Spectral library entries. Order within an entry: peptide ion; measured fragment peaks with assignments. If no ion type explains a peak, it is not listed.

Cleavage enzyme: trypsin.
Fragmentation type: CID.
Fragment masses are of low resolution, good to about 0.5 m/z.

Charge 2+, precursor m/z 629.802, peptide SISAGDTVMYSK
201.06 -- 12 (b2) | 234.13 -- 14 (y2) | 288.02 -- 6 (b3) | 341.11 -- 20 (b4-H2O) |
359.14 -- 5 (b4) | 397.23 -- 21 (y3) | 528.19 -- 16 (y4) | 529.89 -- 76 (y10 2+) |
620.65 -- 100 (prec-H2O 2+) | 713.30 -- 9 (b8-H2O) | 728.15 -- 8 (y6) | 731.27 -- 15 (b8) |
843.29 -- 16 (y7) | 900.34 -- 22 (y8) | 971.45 -- 7 (y9) | 1007.45 -- 5 (b10-H2O) |
1058.30 -- 70 (y10) | 1059.29 -- 38 (y10 M+1)
How sure: 0.99

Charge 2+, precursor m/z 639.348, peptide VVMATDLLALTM
251.05 -- 51 (y2) | 345.99 -- 4 (y3-H2O) | 364.05 -- 15 (y3) | 365.18 -- 4 (y3 M+1) |
435.13 -- 12 (y4) | 436.15 -- 4 (y4 M+1) | 502.09 -- 39 (b5) | 503.05 -- 13 (b5 M+1) |
548.25 -- 13 (y5) | 630.37 -- 59 (prec-H2O 2+) | 730.15 -- 19 (b7) | 776.24 -- 11 (y7) |
843.29 -- 30 (b8) | 844.35 -- 18 (b8 M+1) | 859.27 -- 4 (y8-H2O) | 877.24 -- 6 (y8) |
914.28 -- 33 (b9) | 915.43 -- 16 (b9 M+1) | 1027.45 -- 100 (b10) | 1028.49 -- 57 (b10 M+1) |
1061.35 -- 8 (y10-H2O) | 1062.48 -- 5 (y10-H2O M+1) | 1128.53 -- 13 (b11) | 1129.42 -- 8 (b11 M+1)
How sure: 0.99